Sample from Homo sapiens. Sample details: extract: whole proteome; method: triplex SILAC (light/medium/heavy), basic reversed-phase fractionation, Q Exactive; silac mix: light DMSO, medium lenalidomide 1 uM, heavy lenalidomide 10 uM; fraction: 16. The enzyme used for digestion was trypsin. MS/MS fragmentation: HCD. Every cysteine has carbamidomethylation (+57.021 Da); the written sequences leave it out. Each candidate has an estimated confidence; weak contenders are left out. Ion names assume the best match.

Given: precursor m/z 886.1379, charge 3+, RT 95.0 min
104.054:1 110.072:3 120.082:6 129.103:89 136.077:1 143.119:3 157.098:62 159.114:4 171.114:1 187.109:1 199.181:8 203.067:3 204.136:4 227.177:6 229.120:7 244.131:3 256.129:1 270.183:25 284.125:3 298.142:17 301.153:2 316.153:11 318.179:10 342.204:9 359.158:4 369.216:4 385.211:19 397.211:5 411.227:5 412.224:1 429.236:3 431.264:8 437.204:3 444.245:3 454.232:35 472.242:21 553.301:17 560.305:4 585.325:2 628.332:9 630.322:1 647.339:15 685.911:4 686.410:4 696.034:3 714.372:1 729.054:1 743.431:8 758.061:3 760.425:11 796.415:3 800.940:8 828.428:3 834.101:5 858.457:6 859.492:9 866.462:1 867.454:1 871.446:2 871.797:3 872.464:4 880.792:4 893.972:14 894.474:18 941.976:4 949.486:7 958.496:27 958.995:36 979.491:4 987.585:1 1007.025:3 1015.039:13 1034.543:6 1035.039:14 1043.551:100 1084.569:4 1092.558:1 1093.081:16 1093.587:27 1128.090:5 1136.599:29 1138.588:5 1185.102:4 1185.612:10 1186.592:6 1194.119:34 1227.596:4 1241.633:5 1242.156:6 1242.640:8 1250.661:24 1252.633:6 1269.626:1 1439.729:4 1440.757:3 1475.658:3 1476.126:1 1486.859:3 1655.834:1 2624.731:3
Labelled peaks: 204.136 [y2]; 318.179 [y3]; 431.264 [y4]; 560.305 [y5]; 647.339 [y6]; 760.425 [y7]; 859.492 [y8]; 987.585 [y9]; 685.911 [y12²⁺]; 743.431 [y13²⁺]; 800.940 [y14²⁺]; 858.457 [y15²⁺]; 893.972 [y16²⁺]; 958.496 [y17²⁺]; 1015.039 [y18²⁺]; 1043.551 [y19²⁺]; 1093.081 [y20²⁺]; 1136.599 [y21²⁺]; 1194.119 [y22²⁺]; 796.415 [y22³⁺]; 1250.661 [y23²⁺]; 834.101 [y23³⁺]; 157.098 [b1]; 270.183 [b2]; 385.211 [b3]; 472.242 [b4]; 628.332 [b6]; 187.109 [y2-NH3]; 301.153 [y3-NH3]; 949.486 [y17-H2O²⁺]; 1034.543 [y19-H2O²⁺]; 1035.039 [y19-NH3²⁺]; 1084.569 [y20-NH3²⁺]; 1128.090 [y21-NH3²⁺]; 1185.102 [y22-H2O²⁺]; 1185.612 [y22-NH3²⁺]; 1242.156 [y23-NH3²⁺]; 454.232 [b4-H2O]; 553.301 [b5-H2O]; 129.103 [a1]; 444.245 [a4]; 143.119 [internal-GI-CO]; 171.114 [internal-GI]; 203.067 [internal-DS]; 229.120 [internal-LD]; 244.131 [internal-SVG]; 298.142 [internal-LDS-H2O]; 316.153 [internal-LDS]; 359.158 [internal-DSVG]; 429.236 [internal-VISE]; 686.410 [y12²⁺ M+1]; 894.474 [y16²⁺ M+1]; 958.995 [y17²⁺ M+1]; 1093.587 [y20²⁺ M+1]
Top candidate: [Carbamyl]-ILDSVGIEADDDRLNKVISELNGK
P(correct): 0.99
Chemical formula: C112H190N32O42; Mass error: +7.6 ppm; Share of listed intensity explained: 84%; Bond coverage: 20 of 23; From protein: Large ribosomal subunit protein P2 (RPLP2, P05387); Location: 26-49; Measured neutral mass: 2655.392 Da